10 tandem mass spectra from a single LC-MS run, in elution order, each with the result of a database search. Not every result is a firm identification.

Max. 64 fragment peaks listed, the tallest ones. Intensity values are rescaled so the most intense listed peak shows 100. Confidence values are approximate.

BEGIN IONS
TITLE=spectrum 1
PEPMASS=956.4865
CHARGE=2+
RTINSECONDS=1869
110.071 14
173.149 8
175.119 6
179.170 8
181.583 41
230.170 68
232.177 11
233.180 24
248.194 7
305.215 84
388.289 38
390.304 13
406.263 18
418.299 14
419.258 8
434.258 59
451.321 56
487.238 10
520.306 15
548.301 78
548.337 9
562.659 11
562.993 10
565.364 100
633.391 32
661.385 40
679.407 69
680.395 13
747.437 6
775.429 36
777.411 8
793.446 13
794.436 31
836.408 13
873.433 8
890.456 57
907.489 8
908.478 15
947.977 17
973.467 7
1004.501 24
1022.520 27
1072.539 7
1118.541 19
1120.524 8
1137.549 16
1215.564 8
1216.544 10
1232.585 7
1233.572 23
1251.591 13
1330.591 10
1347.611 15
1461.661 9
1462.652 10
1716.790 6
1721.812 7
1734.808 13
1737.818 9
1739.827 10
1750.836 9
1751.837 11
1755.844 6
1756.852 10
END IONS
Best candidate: [TMTpro]-ENINDNNN[Deamidated]NNK[TMTpro]
How sure: about even
Other possibilities: [TMTpro]-ENINDNNNN[Deamidated]NK[TMTpro] - about even
Localization is not certain.
Measured neutral mass: 1910.958 Da
Annotated peaks for the first candidate: 305.22 tag ion; 406.26 a1; 434.26 b1; 451.32 y1; 520.31 a2; 548.30 b2; 548.34 y2-NH3; 565.36 y2; 633.39 a3; 661.39 b3; 679.41 y3; 747.44 a4; 775.43 b4; 777.41 y4-NH3; 794.44 y4; 873.43 b5-NH3; 890.46 b5; 908.48 y5; 947.98 precursor-NH3^2; 1004.50 b6; 1022.52 y6; 1118.54 b7; 1120.52 y7-NH3; 1137.55 y7; 1215.56 b8-H2O; 1216.54 b8-NH3; 1233.57 b8; 1251.59 y8; 1330.59 b9-NH3; 1347.61 b9; 1461.66 b10

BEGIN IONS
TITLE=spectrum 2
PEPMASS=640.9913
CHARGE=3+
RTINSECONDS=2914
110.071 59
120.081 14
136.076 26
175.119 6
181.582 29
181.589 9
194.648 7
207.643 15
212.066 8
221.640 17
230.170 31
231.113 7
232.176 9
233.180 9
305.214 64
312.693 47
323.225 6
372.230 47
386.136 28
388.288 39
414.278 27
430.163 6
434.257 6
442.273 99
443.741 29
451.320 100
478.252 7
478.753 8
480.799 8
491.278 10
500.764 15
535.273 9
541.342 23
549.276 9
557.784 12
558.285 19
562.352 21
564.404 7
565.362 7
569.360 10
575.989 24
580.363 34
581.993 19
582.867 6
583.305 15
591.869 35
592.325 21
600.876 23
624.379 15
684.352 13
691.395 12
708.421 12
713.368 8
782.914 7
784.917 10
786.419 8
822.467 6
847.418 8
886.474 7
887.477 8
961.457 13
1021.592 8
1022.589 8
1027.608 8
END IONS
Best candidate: [TMTpro]-HVT[Phospho]FDNNQEK[TMTpro] as its M+1 isotope
How sure: almost certain
Other possibilities: n/a
Backbone bonds with an ion: 6 of 9 | Measured neutral mass: 1919.952 Da (M+1 peak)
Annotated peaks: 110.07 imm. H; 120.08 imm. F; 221.64 b1^2; 305.21 tag ion; 312.69 b3-H3PO4^2; 414.28 a1; 442.27 b1; 443.74 b5-H3PO4^2; 451.32 y1; 500.76 b6-H3PO4^2; 541.34 b2; 557.78 b7-H3PO4^2; 558.29 b7-H3PO4^2+i; 562.35 y2-H2O; 580.36 y2; 624.38 b3-H3PO4; 691.40 y3-NH3; 708.42 y3; 822.47 y4; 886.47 b5-H3PO4; 887.48 b5-H3PO4+i

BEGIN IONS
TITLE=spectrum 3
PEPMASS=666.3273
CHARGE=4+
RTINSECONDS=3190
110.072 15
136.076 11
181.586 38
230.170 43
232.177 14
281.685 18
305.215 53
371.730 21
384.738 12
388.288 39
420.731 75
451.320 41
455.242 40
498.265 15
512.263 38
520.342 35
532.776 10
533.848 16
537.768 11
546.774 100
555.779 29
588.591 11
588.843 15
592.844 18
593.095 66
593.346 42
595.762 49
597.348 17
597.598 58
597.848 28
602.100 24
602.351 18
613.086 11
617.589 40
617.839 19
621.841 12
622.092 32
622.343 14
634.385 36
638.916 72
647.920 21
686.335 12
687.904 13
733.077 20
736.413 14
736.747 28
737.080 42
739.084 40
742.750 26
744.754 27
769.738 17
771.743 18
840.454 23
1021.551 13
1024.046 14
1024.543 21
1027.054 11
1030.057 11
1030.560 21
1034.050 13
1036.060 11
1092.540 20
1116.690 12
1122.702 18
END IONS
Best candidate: [TMTpro]-TRYDS[Phospho]NS[Phospho]PIK[TMTpro]NS[Phospho]K[TMTpro]
How sure: almost certain
Other possibilities: n/a
Backbone bonds with an ion: 4 of 12 | Measured neutral mass: 2661.280 Da
Annotated peaks: 136.08 imm. Y; 281.69 b2^2; 305.22 tag ion; 420.73 b4^2; 451.32 y1; 455.24 b5-H3PO4^2; 512.26 b6-H3PO4^2; 520.34 y2-H3PO4; 533.85 y4-H3PO4^2; 595.76 b7-H3PO4^2; 634.39 y3-H3PO4; 638.92 y6-H3PO4^2; 687.90 y6^2; 840.45 b4

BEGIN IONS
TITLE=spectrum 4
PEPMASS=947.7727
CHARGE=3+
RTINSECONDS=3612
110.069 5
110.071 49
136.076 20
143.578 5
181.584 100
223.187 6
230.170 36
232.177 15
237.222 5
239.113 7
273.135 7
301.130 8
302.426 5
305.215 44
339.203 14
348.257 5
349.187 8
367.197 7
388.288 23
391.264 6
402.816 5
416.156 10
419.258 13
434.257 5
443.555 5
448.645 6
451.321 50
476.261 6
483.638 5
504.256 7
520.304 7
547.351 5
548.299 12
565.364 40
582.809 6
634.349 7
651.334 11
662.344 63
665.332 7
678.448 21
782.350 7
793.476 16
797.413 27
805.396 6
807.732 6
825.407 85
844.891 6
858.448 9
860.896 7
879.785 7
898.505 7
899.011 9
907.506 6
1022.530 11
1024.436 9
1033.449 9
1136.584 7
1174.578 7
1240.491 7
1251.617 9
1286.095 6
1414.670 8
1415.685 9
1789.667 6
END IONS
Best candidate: [TMTpro]-NENYPVS[Phospho]THYDNNDDINK[TMTpro] as its M+1 isotope
How sure: more likely than not
Other possibilities: [TMTpro]-NENYPVST[Phospho]HYDNNDDINK[TMTpro] as its M+1 isotope - less likely
Localization is not certain.
Measured neutral mass: 2840.296 Da (M+1 peak)
Annotated peaks for the first candidate: 110.07 imm. H; 136.08 imm. Y; 239.11 internal-TH; 273.14 internal-HY-CO; 301.13 internal-HY; 305.22 tag ion; 391.26 a1; 416.16 internal-HYD; 419.26 b1; 451.32 y1; 520.30 a2; 547.35 y2-H2O; 548.30 b2; 565.36 y2; 634.35 a3; 662.34 b3; 678.45 y3; 793.48 y4; 797.41 a4; 825.41 b4; 860.90 b12-H3PO4^2; 1136.58 y7; 1251.62 y8; 1414.67 y9; 1415.69 y9+i

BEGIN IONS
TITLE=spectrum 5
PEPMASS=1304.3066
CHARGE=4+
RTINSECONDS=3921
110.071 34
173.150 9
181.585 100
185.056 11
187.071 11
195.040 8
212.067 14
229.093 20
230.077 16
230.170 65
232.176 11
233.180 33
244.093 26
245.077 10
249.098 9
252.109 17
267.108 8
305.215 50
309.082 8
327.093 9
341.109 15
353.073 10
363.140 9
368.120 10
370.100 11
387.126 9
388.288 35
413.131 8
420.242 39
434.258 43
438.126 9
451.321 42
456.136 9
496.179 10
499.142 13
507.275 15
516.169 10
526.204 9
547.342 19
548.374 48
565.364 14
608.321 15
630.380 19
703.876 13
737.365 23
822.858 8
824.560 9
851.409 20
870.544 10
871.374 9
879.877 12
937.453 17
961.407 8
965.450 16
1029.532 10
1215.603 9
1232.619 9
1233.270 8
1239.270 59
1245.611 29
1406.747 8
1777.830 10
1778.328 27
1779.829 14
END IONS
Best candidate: [TMTpro]-DSTENNM[Oxidation]NTDEHNYYNNGNIS[Phospho]S[Phospho]NDLENNIQTNNRNNNK[TMTpro] as its M+1 isotope
How sure: less likely
Other possibilities: [TMTpro]-DSTENNM[Oxidation]NT[Phospho]DEHNYYNNGNISS[Phospho]NDLENNIQTNNRNNNK[TMTpro] as its M+1 isotope - less likely; [TMTpro]-DSTENNM[Oxidation]NT[Phospho]DEHNYYNNGNIS[Phospho]SNDLENNIQTNNRNNNK[TMTpro] as its M+1 isotope - less likely; [TMTpro]-DSTENNM[Oxidation]NTDEHNY[Phospho]YNNGNIS[Phospho]SNDLENNIQTNNRNNNK[TMTpro] as its M+1 isotope - less likely
Localization is not certain.
Measured neutral mass: 5213.197 Da (M+1 peak)
Annotated peaks for the first candidate: 110.07 imm. H; 305.22 tag ion; 420.24 b1; 451.32 y1; 507.28 b2; 565.36 y2; 608.32 b3; 703.88 y9^2; 737.37 b4; 851.41 b5; 937.45 a6; 965.45 b6; 1406.75 y9

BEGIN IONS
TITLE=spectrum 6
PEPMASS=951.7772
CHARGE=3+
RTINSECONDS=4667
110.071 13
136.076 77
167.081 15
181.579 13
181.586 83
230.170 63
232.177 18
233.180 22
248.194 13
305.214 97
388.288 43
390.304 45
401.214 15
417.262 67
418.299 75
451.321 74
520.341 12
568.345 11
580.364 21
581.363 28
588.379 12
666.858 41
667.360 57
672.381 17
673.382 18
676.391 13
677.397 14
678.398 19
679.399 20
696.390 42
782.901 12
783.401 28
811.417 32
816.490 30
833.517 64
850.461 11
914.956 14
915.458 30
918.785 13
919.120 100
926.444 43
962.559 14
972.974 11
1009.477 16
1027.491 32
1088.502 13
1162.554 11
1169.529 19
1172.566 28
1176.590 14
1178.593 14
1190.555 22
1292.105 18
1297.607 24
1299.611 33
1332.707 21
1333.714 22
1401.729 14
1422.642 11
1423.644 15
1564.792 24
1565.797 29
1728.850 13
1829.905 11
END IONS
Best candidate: [TMTpro]-LYDDDTYYS[Phospho]PSGEEPREK[TMTpro] as its M+1 isotope
How sure: almost certain
Other possibilities: n/a
Backbone bonds with an ion: 12 of 17 | Measured neutral mass: 2852.310 Da (M+1 peak)
Annotated peaks: 136.08 imm. Y; 305.21 tag ion; 390.30 a1; 417.26 y4^2; 418.30 b1; 451.32 y1; 580.36 y2; 581.36 b2; 666.86 y9^2; 667.36 y9^2+i; 696.39 b3; 782.90 y11-H3PO4^2; 783.40 y11-H3PO4^2+i; 811.42 b4; 816.49 y4-NH3; 833.52 y4; 914.96 y13-H3PO4^2; 915.46 y13-H3PO4^2+i; 918.79 precursor-H3PO4^3; 919.12 precursor-H3PO4^3+i; 926.44 b5; 962.56 y5; 1009.48 b6-H2O; 1027.49 b6; 1162.55 a7; 1190.56 b7; 1332.71 y9; 1333.71 y9+i; 1401.73 y10-H3PO4; 1422.64 b9-H3PO4; 1423.64 b9-H3PO4+i; 1564.79 y11-H3PO4; 1565.80 y11-H3PO4+i

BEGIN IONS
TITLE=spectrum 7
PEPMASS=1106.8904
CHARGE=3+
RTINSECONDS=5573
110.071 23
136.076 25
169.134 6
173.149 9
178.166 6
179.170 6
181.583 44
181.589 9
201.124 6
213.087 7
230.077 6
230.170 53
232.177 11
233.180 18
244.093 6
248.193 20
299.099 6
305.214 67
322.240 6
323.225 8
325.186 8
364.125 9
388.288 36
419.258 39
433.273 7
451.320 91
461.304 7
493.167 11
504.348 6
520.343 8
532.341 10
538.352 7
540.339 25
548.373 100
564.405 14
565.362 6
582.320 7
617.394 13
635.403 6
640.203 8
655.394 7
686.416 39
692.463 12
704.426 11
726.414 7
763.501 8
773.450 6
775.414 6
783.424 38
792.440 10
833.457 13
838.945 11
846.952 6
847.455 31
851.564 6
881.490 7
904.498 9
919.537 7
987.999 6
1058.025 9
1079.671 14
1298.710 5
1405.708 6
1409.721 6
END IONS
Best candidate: [TMTpro]-NK[TMTpro]IDEQNDQIISDNLS[Phospho]S[Phospho]SPK[TMTpro] as its M+1 isotope
How sure: less likely
Other possibilities: [TMTpro]-NK[TMTpro]IDEQNDQIISDNLS[Phospho]SS[Phospho]PK[TMTpro] as its M+1 isotope - less likely; [TMTpro]-NK[TMTpro]IDEQNDQIIS[Phospho]DNLSS[Phospho]SPK[TMTpro] as its M+1 isotope - less likely; [TMTpro]-NK[TMTpro]IDEQNDQIIS[Phospho]DNLSSS[Phospho]PK[TMTpro] as its M+1 isotope - less likely
Localization is not certain.
Measured neutral mass: 3317.649 Da (M+1 peak)
Annotated peaks for the first candidate: 305.21 tag ion; 419.26 b1; 451.32 y1; 540.34 b4^2; 548.37 y2; 617.39 y3-H2O; 635.40 y3; 704.43 y4-H3PO4; 783.42 b8^2; 838.95 b9-NH3^2; 847.46 b9^2; 851.56 b2; 1079.67 b4

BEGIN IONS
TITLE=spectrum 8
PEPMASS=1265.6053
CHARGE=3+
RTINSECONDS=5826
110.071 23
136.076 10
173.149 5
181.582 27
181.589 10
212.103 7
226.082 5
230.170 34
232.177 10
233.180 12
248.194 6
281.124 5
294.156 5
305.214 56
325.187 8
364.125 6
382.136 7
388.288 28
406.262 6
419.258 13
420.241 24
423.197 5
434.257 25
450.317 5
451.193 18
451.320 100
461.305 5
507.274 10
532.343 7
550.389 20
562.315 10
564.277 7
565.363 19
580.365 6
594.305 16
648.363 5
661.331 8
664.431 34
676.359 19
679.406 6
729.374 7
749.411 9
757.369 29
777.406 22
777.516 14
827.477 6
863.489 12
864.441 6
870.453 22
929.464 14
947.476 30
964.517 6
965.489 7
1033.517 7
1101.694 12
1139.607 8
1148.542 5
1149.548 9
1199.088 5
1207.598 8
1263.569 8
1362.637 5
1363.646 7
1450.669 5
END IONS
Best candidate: [TMTpro]-EQNTSTPLPS[Phospho]HEIQTESM[Oxidation]NS[Phospho]PNLLNVK[TMTpro] as its M+2 isotope
How sure: less likely
Other possibilities: [TMTpro]-EQNTSTPLPSHEIQTES[Phospho]M[Oxidation]NS[Phospho]PNLLNVK[TMTpro] as its M+2 isotope - less likely; [TMTpro]-EQNTSTPLPSHEIQT[Phospho]ESM[Oxidation]NS[Phospho]PNLLNVK[TMTpro] as its M+2 isotope - less likely; [TMTpro]-EQNTSTPLPS[Phospho]HEIQTES[Phospho]M[Oxidation]NSPNLLNVK[TMTpro] as its M+2 isotope - less likely
Localization is not certain.
Measured neutral mass: 3793.794 Da (M+2 peak)
Annotated peaks for the first candidate: 110.07 imm. H; 305.21 tag ion; 325.19 internal-PNL; 406.26 a1; 434.26 b1; 451.32 y1; 550.39 y2; 562.32 b2; 648.36 a3; 664.43 y3; 676.36 b3; 749.41 a4; 777.41 b4; 777.52 y4; 864.44 b5; 947.48 b6-H2O; 965.49 b6; 1101.69 y7

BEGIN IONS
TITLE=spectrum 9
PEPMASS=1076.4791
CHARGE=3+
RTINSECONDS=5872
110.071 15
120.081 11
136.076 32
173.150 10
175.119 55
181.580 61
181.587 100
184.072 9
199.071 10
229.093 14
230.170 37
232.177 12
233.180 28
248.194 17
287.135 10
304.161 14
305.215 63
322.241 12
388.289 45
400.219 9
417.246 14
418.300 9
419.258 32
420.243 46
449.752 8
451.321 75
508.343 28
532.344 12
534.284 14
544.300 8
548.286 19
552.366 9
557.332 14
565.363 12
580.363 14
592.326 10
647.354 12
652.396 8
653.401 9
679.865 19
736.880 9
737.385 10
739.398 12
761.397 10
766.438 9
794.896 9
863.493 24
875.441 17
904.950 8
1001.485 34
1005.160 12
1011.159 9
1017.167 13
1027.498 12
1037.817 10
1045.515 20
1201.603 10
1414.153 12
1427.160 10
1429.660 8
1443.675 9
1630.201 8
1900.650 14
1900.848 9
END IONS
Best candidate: [TMTpro]-DNFK[TMTpro]EDDDS[Phospho]TLDTS[Phospho]NNVMLER as its M+1 isotope
How sure: about even
Other possibilities: [TMTpro]-DNFK[TMTpro]EDDDST[Phospho]LDTS[Phospho]NNVMLER as its M+1 isotope - less likely; [TMTpro]-DNFK[TMTpro]EDDDS[Phospho]TLDT[Phospho]SNNVMLER as its M+1 isotope - less likely; [TMTpro]-DNFK[TMTpro]EDDDST[Phospho]LDT[Phospho]SNNVMLER as its M+1 isotope - less likely
Localization is not certain.
Measured neutral mass: 3226.415 Da (M+1 peak)
Annotated peaks for the first candidate: 120.08 imm. F; 175.12 y1; 287.14 y2-NH3; 304.16 y2; 305.22 tag ion; 400.22 y3-NH3; 417.25 y3; 420.24 b1; 534.28 b2; 548.29 y4; 557.33 b4^2; 647.35 y5; 736.88 b7^2; 737.39 b7^2+i; 761.40 y6; 875.44 y7; 1045.52 y9-H3PO4

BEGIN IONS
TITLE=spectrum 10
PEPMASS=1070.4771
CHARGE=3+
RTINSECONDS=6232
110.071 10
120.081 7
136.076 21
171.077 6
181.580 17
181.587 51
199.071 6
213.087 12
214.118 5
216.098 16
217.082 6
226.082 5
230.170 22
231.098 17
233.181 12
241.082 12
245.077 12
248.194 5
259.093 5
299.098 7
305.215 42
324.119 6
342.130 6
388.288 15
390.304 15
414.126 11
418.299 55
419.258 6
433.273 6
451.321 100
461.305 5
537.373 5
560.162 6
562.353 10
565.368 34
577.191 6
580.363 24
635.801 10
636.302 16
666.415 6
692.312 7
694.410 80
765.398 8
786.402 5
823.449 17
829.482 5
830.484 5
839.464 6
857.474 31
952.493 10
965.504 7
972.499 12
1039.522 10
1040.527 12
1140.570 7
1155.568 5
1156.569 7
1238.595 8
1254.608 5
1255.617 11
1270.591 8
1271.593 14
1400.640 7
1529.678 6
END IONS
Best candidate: [TMTpro]-LFEYDS[Phospho]NDEETEVNTSEENEK[TMTpro]
How sure: almost certain
Other possibilities: n/a
Backbone bonds with an ion: 12 of 20 | Measured neutral mass: 3208.409 Da
Annotated peaks: 120.08 imm. F; 136.08 imm. Y; 199.07 internal-SE-H2O; 213.09 internal-ET-H2O; 214.12 internal-VN; 216.10 internal-NT; 217.08 internal-SE; 231.10 internal-ET; 241.08 internal-EE-H2O; 245.08 internal-DE; 259.09 internal-EE; 305.22 tag ion; 390.30 a1; 418.30 b1; 451.32 y1; 537.37 a2; 562.35 y2-H2O; 565.37 b2; 580.36 y2; 666.42 a3; 694.41 b3; 823.45 y4; 829.48 a4; 830.48 a4+i; 839.46 b4-H2O; 857.47 b4; 952.49 y5; 972.50 b5; 1039.52 y6; 1040.53 y6+i; 1140.57 y7; 1155.57 b7-H3PO4; 1156.57 b7-H3PO4+i; 1254.61 y8; 1270.59 b8-H3PO4

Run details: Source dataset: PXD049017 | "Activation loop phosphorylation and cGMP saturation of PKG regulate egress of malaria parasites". The sample analysed here came from Plasmodium falciparum 3D7. Sample conditions: strain: 3D7; material: schizonts; treatment: compound 2 for 2 h then washout for 15 min; extract: phosphopeptides (SMOAC TiO2 and Fe-NTA), high pH reversed-phase fraction; tmt mix: PKG-GFP control, pkg T695A and pkg T695E lines (rapamycin treated), 3 biological x 2 technical replicates; fraction: 4. The digest was prepared with trypsin. The measurements used Orbitrap Eclipse as the mass spectrometer and HCD for fragmentation.